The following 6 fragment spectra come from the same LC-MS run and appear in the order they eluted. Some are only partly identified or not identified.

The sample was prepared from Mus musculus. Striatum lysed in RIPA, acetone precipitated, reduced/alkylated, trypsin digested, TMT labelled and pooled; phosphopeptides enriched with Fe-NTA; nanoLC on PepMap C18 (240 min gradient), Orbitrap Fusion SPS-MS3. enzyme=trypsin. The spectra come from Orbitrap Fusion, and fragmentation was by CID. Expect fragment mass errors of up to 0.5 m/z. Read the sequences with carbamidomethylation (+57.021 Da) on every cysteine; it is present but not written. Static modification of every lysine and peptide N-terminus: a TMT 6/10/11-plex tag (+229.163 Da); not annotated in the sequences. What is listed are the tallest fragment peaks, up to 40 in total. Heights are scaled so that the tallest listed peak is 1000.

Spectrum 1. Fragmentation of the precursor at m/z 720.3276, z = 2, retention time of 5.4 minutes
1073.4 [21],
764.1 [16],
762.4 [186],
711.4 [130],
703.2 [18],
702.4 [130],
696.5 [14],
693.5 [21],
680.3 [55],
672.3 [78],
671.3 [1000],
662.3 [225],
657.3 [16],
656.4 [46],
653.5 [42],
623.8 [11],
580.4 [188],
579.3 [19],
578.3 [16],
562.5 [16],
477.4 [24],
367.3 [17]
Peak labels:
y5	477.4
y8 +PST	762.4
b1 +H	367.3
b4-H3PO4	580.4
p-H3PO4++	671.3
p-H2O++	711.4
Peptide call: HGSS(ph)PSTGASSR (likely); or HGS(ph)SPSTGASSR (unlikely)
The doubt is over which residue is modified.

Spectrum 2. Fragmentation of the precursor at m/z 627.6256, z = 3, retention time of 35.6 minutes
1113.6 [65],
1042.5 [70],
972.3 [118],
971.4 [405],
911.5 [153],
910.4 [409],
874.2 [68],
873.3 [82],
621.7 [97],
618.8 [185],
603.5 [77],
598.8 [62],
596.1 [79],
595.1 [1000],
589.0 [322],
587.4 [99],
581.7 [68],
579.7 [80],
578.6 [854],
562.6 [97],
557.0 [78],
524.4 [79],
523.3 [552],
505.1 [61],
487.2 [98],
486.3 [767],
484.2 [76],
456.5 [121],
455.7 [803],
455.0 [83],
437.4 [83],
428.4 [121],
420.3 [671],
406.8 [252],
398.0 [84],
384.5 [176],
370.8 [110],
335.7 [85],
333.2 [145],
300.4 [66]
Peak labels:
y5	523.3
y9	971.4
y9++	486.3
y10 +A	1042.5
y11 +A	1113.6
b5++	384.5
b6++ +A	420.3
b7 +A	910.4
y9-H3PO4++	437.4
b4-H3PO4++	300.4
b5-H3PO4++	335.7
b7-H3PO4++	406.8
b7++ or b8-H3PO4++	455.7
y13-H3PO4++ or b10-H2O++	587.4
p-H3PO4+++	595.1
p-H2O+++	621.7
y5 M+1	524.4
b7 M+1	911.5
y9 M+1	972.3
Peptide call: RGS(ph)SAAAPPSS(ph)PPPGR (possible); or RGSS(ph)AAAPPSS(ph)PPPGR (unlikely); or RGSS(ph)AAAPPS(ph)SPPPGR (unlikely)
The doubt is over which residue is modified.

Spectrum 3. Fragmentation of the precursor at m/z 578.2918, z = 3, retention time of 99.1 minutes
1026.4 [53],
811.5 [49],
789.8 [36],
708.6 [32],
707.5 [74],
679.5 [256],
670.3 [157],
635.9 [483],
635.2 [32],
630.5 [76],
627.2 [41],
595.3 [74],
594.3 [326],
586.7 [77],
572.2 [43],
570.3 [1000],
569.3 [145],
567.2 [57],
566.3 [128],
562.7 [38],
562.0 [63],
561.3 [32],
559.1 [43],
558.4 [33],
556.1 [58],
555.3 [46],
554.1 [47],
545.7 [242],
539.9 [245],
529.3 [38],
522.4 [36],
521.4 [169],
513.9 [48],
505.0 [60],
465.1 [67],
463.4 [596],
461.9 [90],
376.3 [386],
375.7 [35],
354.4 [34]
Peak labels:
y1 +K	376.3
y2 +S	463.4
y3 +M	594.3
y4 +L	707.5
y4++	354.4
y6++ +SQ	461.9
b5	811.5
b7 +SQ	1026.4
b7++	513.9
b8++ +L	570.3
b9++ +M	635.9
b10++ +S	679.5
b8-H3PO4++	521.4
b9-H3PO4++	586.7
b10-H3PO4++	630.5
b10-H2O++	670.3
p-H3PO4+++	545.7
y3 M+1	595.3
y4 M+1	708.6
Peptide call: S(ph)PSTESQLMSK (possible); or SPS(ph)TESQLMSK (unlikely); or SPST(ph)ESQLMSK (unlikely); or SPSTES(ph)QLMSK (unlikely)
The doubt is over which residue is modified.

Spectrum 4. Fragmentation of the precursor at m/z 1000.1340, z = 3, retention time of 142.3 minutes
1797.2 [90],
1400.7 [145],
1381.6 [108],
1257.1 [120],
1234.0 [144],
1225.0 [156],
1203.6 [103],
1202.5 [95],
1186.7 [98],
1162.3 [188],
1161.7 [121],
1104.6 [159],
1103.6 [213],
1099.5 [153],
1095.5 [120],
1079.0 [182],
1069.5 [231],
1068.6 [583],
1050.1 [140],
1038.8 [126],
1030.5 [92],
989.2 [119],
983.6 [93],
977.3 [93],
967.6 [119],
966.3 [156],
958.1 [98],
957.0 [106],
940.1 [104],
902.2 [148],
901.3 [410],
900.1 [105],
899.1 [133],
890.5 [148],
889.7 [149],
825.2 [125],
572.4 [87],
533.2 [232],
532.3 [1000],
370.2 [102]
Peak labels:
y4	532.3
y8	901.3
y10 +DS	1103.6
y11 +V	1202.5
y19++	966.3
b5	825.2
b8 +GDA	1068.6
b16++	899.1
b23-H2O++	1225.0
b18-H3PO4++ or y19-H2O++	957.0
y22-NH3++ or y22-H2O++	1079.0
b23++ or b24-H3PO4++	1234.0
p-H3PO4+++	967.6
y4 M+1	533.2
y8 M+1	902.2
b8 M+1	1069.5
y10 M+1	1104.6
Peptide call: TVS(ph)VEGDAPGSDLSTAVDSPGSQPPYR (likely); or T(ph)VSVEGDAPGSDLSTAVDSPGSQPPYR (unlikely)
The doubt is over which residue is modified.

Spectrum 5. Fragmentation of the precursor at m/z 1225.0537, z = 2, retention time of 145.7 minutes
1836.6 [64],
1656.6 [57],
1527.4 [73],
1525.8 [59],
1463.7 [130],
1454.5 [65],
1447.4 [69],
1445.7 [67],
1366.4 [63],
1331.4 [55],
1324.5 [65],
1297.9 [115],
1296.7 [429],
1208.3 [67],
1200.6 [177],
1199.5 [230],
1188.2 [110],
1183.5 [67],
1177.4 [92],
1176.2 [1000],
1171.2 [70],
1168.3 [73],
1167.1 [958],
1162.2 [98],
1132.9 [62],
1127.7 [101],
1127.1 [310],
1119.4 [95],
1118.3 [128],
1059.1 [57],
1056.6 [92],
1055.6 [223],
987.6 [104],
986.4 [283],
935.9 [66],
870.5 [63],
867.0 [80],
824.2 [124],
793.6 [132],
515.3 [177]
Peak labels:
y6	793.6
y10	1199.5
y11 +P	1296.7
y12 +S(ph)	1463.7
b6	986.4
b10	1454.5
b12 +SD	1656.6
y12-H2O	1445.7
b3-H3PO4	515.3
b7-H3PO4	1055.6
p-H3PO4++	1176.2
b6 M+1	987.6
b7-H3PO4 M+1	1056.6
y10 M+1	1200.6
Peptide call: ESS(ph)PLYS(ph)PGFSDSTSAAK (likely); or ES(ph)SPLYS(ph)PGFSDSTSAAK (unlikely); or ESSPLY(ph)S(ph)PGFSDSTSAAK (unlikely)
The doubt is over which residue is modified.

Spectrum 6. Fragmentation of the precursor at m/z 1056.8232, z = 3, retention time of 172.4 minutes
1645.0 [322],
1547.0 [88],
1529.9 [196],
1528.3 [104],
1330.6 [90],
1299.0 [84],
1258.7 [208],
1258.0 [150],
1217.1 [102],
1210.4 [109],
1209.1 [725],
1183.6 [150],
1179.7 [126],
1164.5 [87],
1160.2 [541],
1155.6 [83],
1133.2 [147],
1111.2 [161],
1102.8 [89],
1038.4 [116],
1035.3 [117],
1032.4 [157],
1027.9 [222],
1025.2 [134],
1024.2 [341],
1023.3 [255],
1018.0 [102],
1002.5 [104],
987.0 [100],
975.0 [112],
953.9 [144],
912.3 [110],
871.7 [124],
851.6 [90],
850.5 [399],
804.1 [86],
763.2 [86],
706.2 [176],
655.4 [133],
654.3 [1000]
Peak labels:
y6	654.3
y8 +PV	850.5
y11 +SNQ	1179.7
y14++ +PTF	763.2
y18++	953.9
b13++	871.7
b18++	1160.2
b8-H3PO4	1164.5
b18-H3PO4++	1111.2
b20++ or b21-H3PO4++	1258.0
p-H3PO4+++	1024.2
y6 M+1	655.4
y8 M+1	851.6
Peptide call: TYET(ph)PPPS(ph)PGLDPTFSNQPVPPDAVR (likely); or T(ph)YETPPPS(ph)PGLDPTFSNQPVPPDAVR (unlikely)
The doubt is over which residue is modified.